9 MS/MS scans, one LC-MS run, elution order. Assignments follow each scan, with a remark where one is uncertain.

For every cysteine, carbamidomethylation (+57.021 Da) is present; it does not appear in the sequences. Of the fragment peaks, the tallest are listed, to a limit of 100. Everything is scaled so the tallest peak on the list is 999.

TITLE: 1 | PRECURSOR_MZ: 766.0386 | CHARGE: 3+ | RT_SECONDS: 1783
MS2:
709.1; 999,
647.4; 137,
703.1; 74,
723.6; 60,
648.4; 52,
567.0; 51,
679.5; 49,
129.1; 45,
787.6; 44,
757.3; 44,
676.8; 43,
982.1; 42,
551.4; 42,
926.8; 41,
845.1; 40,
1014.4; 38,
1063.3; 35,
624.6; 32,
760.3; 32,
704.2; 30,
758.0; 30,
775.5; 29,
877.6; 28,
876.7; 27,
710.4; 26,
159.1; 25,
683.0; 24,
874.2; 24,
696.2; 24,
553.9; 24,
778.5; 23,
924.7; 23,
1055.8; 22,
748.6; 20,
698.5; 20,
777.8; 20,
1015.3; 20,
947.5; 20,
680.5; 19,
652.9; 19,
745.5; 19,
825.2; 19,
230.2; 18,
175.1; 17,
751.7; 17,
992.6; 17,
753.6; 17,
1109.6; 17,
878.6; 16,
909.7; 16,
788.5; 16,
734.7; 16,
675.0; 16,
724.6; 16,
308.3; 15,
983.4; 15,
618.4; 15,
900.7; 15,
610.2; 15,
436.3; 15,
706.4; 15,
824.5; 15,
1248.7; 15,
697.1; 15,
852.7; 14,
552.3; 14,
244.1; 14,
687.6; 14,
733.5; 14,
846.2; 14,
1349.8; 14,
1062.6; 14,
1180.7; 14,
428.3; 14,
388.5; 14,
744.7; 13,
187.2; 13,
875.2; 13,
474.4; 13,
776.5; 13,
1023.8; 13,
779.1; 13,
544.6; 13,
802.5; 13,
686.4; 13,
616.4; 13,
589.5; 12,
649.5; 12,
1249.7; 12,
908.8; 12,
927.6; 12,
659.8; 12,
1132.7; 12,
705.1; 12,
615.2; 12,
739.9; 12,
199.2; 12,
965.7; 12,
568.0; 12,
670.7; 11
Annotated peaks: 567.0 is y12 2+, 624.6 is y13 2+, 647.4 is y6, 648.4 is y6 13C, 676.8 is y21 3+, 709.1 is y22 3+, 760.3 is precursor-H2O 3+, 775.5 is y7, 776.5 is y7 13C, 787.6 is y17 2+, 845.1 is y18 2+, 874.2 is b19 2+, 876.7 is y8, 1014.4 is y21 2+
Top candidate: ATPPLQDGAPTN[Deamidated]GGAATKPSCGAR 90%

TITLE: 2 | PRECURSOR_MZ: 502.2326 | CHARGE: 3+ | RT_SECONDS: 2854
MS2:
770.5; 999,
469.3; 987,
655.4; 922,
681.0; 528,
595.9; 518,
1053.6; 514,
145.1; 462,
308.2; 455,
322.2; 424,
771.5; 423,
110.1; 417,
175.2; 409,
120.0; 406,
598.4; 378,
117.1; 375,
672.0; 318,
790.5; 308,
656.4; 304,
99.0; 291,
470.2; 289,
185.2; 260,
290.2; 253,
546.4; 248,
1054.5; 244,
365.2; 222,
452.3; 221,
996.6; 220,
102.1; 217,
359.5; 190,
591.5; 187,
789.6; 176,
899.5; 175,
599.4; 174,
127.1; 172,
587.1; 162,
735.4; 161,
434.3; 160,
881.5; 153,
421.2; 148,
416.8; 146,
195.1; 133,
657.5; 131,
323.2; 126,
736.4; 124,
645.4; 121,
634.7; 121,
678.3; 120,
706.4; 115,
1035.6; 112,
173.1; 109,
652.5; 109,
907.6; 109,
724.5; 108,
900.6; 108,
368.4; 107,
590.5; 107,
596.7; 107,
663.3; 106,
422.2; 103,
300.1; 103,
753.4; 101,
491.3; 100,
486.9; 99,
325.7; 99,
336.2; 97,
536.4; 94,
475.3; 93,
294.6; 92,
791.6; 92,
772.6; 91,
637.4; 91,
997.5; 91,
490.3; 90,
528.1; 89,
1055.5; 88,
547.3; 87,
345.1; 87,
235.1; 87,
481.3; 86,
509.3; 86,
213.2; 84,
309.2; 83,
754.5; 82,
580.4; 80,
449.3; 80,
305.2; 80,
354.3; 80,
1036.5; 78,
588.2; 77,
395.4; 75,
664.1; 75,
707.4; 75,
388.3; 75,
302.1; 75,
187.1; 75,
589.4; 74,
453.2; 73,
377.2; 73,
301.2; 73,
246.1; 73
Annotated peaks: 110.1 is immonium H, 117.1 is a2, 120.0 is immonium F, 127.1 is b2-H2O, 145.1 is b2, 175.2 is y1, 305.2 is y2-NH3, 322.2 is y2, 368.4 is b8 2+, 434.3 is b5-H2O, 452.3 is b5, 453.2 is b5 13C, 469.3 is y3, 470.2 is y3 13C, 491.3 is b6-H2O, 509.3 is b6, 595.9 is y10 2+, 598.4 is y4, 599.4 is y4 13C, 652.5 is y11 2+, 655.4 is y5, 656.4 is y5 13C, 681.0 is y12 2+, 724.5 is y13 2+, 735.4 is b8, 770.5 is y6, 771.5 is y6 13C, 899.5 is y7, 900.6 is y7 13C, 1053.6 is y9, 1054.5 is y9 13C
Top candidate: GSGLHGPEN[Deamidated]GEFFR 98%

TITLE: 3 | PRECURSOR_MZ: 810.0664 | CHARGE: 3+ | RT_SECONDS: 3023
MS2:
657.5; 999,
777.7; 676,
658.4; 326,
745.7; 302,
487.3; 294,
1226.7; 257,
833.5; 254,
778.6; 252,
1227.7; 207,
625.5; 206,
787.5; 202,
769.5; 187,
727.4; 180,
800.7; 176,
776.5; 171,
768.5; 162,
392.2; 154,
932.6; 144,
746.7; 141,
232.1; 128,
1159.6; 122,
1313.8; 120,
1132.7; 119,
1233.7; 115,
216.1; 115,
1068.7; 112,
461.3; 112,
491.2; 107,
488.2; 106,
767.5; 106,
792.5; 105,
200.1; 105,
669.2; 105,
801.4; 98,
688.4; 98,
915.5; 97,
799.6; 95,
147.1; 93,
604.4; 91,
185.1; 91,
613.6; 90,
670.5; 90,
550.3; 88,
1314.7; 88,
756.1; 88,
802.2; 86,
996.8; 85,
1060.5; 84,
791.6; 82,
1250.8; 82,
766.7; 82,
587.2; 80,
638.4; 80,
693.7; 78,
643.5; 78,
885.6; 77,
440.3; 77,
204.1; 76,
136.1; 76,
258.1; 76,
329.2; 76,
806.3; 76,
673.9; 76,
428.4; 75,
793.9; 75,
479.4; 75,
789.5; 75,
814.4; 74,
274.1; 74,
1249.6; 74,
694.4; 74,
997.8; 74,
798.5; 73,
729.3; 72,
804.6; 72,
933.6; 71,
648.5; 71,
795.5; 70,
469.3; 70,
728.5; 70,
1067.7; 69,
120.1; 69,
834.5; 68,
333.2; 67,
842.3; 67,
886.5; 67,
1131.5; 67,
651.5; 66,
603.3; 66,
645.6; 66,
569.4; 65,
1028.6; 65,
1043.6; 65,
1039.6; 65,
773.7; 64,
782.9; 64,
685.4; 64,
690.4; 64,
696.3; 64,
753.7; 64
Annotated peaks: 200.1 is b2, 329.2 is b3, 469.3 is b5-H2O, 487.3 is b5, 488.2 is b5 13C, 569.4 is b6-NH3, 657.5 is y13 2+, 670.5 is b7-NH3, 727.4 is y7, 768.5 is b8-H2O, 777.7 is y16 2+, 798.5 is b17-H2O 2+, 814.4 is y8, 885.6 is y9, 1043.6 is b11, 1313.8 is y13, 1314.7 is y13 13C
Top candidate: AQESAVTVSVAAPPSM[Oxidation]ASPSPSSPR isolated at M+1 90%

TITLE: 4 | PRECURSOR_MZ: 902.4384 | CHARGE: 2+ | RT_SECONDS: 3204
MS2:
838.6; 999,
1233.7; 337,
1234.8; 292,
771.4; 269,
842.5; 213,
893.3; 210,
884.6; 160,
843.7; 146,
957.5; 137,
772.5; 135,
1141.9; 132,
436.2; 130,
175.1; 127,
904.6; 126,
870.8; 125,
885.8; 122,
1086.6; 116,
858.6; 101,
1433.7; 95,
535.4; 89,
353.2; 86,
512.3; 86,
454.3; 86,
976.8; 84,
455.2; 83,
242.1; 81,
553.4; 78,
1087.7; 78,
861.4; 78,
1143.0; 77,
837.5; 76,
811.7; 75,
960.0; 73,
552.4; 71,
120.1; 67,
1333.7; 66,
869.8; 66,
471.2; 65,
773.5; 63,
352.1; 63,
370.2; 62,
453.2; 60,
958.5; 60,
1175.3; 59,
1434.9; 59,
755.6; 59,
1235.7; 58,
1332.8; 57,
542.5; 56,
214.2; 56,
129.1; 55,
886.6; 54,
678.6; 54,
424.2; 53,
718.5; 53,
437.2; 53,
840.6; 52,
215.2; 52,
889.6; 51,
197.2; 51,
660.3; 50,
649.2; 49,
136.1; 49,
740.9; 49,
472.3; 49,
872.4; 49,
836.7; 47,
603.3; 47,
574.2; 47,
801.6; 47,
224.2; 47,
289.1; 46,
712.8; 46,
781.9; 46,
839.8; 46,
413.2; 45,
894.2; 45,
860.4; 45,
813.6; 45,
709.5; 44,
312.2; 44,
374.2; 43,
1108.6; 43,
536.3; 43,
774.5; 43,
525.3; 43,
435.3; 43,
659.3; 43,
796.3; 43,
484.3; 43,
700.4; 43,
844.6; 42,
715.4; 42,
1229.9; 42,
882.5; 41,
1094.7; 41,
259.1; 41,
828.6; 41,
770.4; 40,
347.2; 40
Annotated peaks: 120.1 is immonium F, 175.1 is y1, 214.2 is a2, 224.2 is b2-H2O, 242.1 is b2, 289.1 is y2, 352.1 is b3-H2O, 353.2 is b3-NH3, 370.2 is b3, 453.2 is b4-H2O, 454.3 is b4-NH3, 542.5 is a5, 552.4 is b5-H2O, 553.4 is b5-NH3, 603.3 is y5, 700.4 is b6-NH3, 771.4 is y7, 772.5 is y7 13C, 828.6 is b7-H2O, 842.5 is y8, 843.7 is y8 13C, 893.3 is precursor-H2O 2+, 957.5 is y9, 958.5 is y9 13C, 1086.6 is y10, 1087.7 is y10 13C, 1233.7 is y11, 1234.8 is y11 13C, 1332.8 is y12, 1433.7 is y13
Top candidate: QLQTVFEDAPANAENR isolated at M+1 99%

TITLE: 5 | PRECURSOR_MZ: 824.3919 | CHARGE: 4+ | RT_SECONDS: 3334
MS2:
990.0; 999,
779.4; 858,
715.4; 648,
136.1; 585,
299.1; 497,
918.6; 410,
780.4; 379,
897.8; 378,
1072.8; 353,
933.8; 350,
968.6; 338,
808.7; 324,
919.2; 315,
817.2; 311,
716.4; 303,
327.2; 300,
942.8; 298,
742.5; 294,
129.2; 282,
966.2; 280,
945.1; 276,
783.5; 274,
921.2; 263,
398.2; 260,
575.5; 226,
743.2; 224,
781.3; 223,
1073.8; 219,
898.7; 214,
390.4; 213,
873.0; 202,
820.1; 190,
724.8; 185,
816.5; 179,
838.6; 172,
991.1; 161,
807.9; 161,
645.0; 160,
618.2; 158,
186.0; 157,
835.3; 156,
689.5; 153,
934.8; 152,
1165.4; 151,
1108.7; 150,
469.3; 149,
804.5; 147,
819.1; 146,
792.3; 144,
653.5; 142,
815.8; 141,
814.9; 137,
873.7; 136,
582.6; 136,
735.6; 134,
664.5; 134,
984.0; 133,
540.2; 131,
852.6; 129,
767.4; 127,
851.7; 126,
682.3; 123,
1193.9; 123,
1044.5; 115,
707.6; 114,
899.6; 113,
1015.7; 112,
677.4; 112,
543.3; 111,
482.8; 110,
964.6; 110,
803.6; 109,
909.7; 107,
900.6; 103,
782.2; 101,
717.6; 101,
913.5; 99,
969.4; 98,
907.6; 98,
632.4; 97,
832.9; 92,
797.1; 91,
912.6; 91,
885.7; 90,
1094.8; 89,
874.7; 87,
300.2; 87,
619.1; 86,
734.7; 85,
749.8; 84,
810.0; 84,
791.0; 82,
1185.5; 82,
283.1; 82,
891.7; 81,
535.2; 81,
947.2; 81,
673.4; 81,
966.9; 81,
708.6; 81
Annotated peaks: 136.1 is immonium Y, 299.1 is a2, 327.2 is b2, 398.2 is b3, 469.3 is b4, 535.2 is y4, 540.2 is b5, 677.4 is b6, 682.3 is y5, 707.6 is b12 2+, 715.4 is b18 3+, 779.4 is y6, 780.4 is y6 13C, 816.5 is b14 2+, 897.8 is b15 2+, 907.6 is y7, 918.6 is y23 3+, 933.8 is b16 2+, 964.6 is y8, 1072.8 is b18 2+, 1165.4 is b20 2+, 1193.9 is b21 2+
Top candidate: YYAAAHNLRPQQFAYAYDANGKPM[Oxidation]SWSR isolated at M+2 75%; or YYAAAHN[Deamidated]LRPQQFAYAYDANGKPM[Oxidation]SWSR isolated at M+1 20%

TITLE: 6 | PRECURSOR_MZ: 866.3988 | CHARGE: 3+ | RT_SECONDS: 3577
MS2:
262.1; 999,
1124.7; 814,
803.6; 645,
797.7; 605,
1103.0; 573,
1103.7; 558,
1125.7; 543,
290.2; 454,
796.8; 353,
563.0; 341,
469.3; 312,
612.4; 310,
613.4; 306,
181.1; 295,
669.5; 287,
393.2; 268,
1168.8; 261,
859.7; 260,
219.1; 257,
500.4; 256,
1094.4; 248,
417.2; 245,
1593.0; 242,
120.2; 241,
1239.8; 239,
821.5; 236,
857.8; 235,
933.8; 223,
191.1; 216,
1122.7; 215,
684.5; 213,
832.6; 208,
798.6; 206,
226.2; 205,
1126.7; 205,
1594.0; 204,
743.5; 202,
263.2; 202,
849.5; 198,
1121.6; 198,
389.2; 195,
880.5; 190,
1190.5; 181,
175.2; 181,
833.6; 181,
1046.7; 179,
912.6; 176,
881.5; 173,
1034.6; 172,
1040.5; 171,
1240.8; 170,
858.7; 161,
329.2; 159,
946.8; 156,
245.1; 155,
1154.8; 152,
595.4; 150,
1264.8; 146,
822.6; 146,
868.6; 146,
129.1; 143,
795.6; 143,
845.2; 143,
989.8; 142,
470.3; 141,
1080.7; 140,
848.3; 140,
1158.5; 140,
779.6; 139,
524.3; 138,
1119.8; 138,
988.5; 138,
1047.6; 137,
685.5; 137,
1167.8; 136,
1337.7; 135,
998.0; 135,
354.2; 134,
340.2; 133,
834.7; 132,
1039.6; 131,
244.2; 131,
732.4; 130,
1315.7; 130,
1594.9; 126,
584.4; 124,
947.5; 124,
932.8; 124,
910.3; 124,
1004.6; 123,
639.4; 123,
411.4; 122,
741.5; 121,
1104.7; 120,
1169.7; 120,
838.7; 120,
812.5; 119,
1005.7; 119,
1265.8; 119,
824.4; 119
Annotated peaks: 175.2 is y1, 244.2 is b2-H2O, 245.1 is b2-NH3, 262.1 is b2, 393.2 is b3, 500.4 is y4, 563.0 is y10 2+, 595.4 is y5-H2O, 684.5 is y6 or y12 2+, 732.4 is b6, 796.8 is y14 2+, 797.7 is y7, 798.6 is y7 13C, 832.6 is y15 2+, 912.6 is y8, 989.8 is y18 2+, 1004.6 is b9, 1103.0 is y20 2+, 1124.7 is y10, 1125.7 is y10 13C, 1239.8 is y11, 1240.8 is y11 13C, 1593.0 is y14, 1594.0 is y14 13C
Top candidate: NM[Oxidation]MPEISNAPQQDPDDLALSTHR isolated at M+1 95%

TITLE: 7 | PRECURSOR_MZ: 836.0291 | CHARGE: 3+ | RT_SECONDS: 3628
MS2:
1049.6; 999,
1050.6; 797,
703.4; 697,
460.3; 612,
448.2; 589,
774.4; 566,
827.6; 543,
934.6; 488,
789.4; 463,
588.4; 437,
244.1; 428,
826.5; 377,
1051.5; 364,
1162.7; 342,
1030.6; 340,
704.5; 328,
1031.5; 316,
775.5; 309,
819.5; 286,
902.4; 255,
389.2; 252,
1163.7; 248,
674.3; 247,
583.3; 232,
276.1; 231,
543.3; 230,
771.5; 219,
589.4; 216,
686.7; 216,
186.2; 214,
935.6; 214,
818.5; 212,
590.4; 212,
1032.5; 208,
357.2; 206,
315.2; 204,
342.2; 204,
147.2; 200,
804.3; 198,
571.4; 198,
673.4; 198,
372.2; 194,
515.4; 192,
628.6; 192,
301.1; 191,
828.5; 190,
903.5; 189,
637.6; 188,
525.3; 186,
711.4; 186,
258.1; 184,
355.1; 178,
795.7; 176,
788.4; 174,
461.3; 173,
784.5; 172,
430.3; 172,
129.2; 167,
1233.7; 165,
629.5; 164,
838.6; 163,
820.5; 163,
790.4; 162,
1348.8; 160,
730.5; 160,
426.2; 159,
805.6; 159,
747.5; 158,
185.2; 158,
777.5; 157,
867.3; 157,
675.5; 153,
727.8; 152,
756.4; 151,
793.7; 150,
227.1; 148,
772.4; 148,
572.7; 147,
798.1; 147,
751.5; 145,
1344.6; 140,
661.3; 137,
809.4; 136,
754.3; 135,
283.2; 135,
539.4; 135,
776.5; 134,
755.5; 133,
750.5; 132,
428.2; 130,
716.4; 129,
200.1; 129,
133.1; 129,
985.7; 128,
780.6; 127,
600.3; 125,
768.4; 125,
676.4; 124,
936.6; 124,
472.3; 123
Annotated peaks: 129.2 is y1-H2O, 147.2 is y1, 186.2 is b2, 276.1 is y2, 283.2 is b3-H2O, 301.1 is b3, 389.2 is y3, 448.2 is b4, 460.3 is y4, 461.3 is y4 13C, 571.4 is y5-NH3, 588.4 is y5, 589.4 is y5 13C, 637.6 is b11 2+, 674.3 is b6, 703.4 is y6, 704.5 is y6 13C, 774.4 is y7, 775.5 is y7 13C, 789.4 is b7, 790.4 is b7 13C, 902.4 is b8, 903.5 is b8 13C, 934.6 is y8, 935.6 is y8 13C, 1049.6 is y9, 1050.6 is y9 13C, 1162.7 is y10, 1163.7 is y10 13C, 1233.7 is y11, 1344.6 is b12, 1348.8 is y12
Top candidate: NADM[Oxidation]PEDLQQDAIDCAN[Deamidated]QALEK 85%; or NADM[Oxidation]PEDLQQDAIDCANQ[Deamidated]ALEK 15%

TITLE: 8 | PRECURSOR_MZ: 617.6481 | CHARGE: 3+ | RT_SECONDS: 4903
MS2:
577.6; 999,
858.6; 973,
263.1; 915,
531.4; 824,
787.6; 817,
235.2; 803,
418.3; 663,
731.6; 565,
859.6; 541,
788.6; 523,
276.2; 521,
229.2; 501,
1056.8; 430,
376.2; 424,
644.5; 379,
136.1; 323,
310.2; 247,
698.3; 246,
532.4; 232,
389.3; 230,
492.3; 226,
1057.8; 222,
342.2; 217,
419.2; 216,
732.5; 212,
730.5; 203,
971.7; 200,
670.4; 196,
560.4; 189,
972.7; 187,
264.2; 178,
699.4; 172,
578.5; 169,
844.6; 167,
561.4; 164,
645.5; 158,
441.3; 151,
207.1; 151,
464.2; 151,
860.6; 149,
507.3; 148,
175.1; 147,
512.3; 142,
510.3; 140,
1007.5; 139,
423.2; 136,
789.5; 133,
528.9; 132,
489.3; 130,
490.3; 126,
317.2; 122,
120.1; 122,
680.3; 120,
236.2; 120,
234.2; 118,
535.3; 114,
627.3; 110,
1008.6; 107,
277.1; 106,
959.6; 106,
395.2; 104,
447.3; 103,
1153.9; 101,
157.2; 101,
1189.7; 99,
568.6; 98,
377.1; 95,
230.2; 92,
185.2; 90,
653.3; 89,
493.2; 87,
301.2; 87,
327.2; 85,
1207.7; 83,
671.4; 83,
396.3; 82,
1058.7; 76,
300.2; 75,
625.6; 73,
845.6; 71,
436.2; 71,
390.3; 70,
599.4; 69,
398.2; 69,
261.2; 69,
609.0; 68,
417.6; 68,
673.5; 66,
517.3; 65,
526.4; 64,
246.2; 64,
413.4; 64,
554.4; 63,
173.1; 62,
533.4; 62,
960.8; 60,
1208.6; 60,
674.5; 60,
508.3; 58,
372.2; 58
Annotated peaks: 136.1 is immonium Y, 157.2 is y1-H2O, 175.1 is y1, 207.1 is a2, 229.2 is y2-NH3, 235.2 is b2, 246.2 is y2, 300.2 is y3-NH3, 317.2 is y3, 398.2 is b8 2+, 418.3 is y4, 419.2 is y4 13C, 436.2 is a5, 464.2 is b5, 507.3 is a6, 517.3 is b6-H2O, 528.9 is y10 2+, 531.4 is y5, 532.4 is y5 13C, 535.3 is b6, 577.6 is y11 2+, 644.5 is y6, 645.5 is y6 13C, 670.4 is a7, 680.3 is b7-H2O, 698.3 is b7, 731.6 is y7, 732.5 is y7 13C, 844.6 is y8, 845.6 is y8 13C, 959.6 is y9, 960.8 is y9 13C, 1007.5 is b10, 1008.6 is b10 13C, 1056.8 is y10, 1057.8 is y10 13C, 1153.9 is y11, 1207.7 is b12, 1208.6 is b12 13C
Top candidate: YAN[Deamidated]GGAYPPDLSLITAAR 95%

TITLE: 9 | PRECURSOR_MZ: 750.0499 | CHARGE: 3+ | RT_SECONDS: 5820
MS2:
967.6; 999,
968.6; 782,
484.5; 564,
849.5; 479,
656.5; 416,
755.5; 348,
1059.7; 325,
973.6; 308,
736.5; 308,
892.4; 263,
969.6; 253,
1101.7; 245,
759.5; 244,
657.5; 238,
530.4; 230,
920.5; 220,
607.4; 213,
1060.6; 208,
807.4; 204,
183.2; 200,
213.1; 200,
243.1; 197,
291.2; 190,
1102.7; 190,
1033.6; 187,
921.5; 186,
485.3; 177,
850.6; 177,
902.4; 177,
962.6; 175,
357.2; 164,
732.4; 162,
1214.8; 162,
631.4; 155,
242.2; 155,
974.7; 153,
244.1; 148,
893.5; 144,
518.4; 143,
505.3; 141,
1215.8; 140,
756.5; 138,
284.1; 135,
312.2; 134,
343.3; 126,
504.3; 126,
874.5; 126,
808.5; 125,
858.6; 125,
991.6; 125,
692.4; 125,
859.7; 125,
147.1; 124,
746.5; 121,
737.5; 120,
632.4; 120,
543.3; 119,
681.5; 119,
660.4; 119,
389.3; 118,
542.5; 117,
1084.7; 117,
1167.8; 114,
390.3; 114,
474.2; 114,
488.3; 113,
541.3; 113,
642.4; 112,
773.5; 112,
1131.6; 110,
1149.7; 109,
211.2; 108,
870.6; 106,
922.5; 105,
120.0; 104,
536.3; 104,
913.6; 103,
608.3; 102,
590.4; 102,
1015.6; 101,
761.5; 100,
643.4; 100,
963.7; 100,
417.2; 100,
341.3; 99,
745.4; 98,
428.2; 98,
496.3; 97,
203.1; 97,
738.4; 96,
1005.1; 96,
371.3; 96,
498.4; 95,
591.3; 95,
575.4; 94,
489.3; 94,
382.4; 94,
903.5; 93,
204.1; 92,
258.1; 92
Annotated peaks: 147.1 is y1, 291.2 is y3, 488.3 is b4-H2O, 518.4 is y5, 631.4 is y6, 692.4 is b6, 759.5 is y7, 807.4 is b7, 808.5 is b7 13C, 858.6 is y8, 920.5 is b8, 973.6 is y9, 974.7 is y9 13C, 1015.6 is b9-H2O, 1033.6 is b9, 1101.7 is y10, 1102.7 is y10 13C, 1214.8 is y11, 1215.8 is y11 13C
Top candidate: M[Oxidation]WATADDLILQDVQLQVSGK isolated at M+1 98%

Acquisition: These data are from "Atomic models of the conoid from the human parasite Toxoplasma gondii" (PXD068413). Derived from Toxoplasma gondii. Enzymatic digestion was performed using trypsin. The mass spectrometer used for acquisition was Orbitrap Eclipse. Fragment m/z values are accurate only to about 0.5.